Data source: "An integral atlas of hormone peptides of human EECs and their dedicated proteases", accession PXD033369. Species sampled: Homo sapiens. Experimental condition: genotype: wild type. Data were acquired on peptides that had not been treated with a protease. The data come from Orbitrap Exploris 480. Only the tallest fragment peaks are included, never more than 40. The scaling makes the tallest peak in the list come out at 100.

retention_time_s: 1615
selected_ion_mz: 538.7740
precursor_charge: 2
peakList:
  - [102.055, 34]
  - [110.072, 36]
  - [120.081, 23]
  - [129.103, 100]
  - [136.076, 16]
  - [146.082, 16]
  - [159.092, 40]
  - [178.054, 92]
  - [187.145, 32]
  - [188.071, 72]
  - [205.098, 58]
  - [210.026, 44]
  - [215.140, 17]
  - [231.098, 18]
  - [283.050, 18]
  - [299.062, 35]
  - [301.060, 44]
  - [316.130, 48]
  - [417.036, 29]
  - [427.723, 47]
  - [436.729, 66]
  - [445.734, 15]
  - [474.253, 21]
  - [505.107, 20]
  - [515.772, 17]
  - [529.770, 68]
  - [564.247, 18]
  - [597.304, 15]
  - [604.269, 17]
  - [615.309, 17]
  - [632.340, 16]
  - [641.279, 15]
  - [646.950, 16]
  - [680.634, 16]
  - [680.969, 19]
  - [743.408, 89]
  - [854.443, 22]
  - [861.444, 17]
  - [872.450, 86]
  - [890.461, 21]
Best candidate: EERLSKEW (prob. 98%)
Modified residues: none
Molecular formula: C47H73N13O16
Theoretical neutral mass: 1075.5298 Da
Precursor error: +3.4 ppm
Intensity explained: 45%
Bonds covered: 4 of 7
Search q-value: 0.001
Species: Homo sapiens
Neutral mass: 1075.533 Da
Order taken from the database: E2-S5
Peaks accounted for: 102.055 -> a1, 159.092 -> Imm-W, 205.098 -> y1, 231.098 -> a2, 316.130 -> y2-H2O, 427.723 -> b7-H2O(2+), 436.729 -> b7(2+), 474.253 -> y7(2+), 529.770 -> prec-H2O(2+), 597.304 -> b5-H2O, 615.309 -> b5, 743.408 -> b6, 854.443 -> b7-H2O, 872.450 -> b7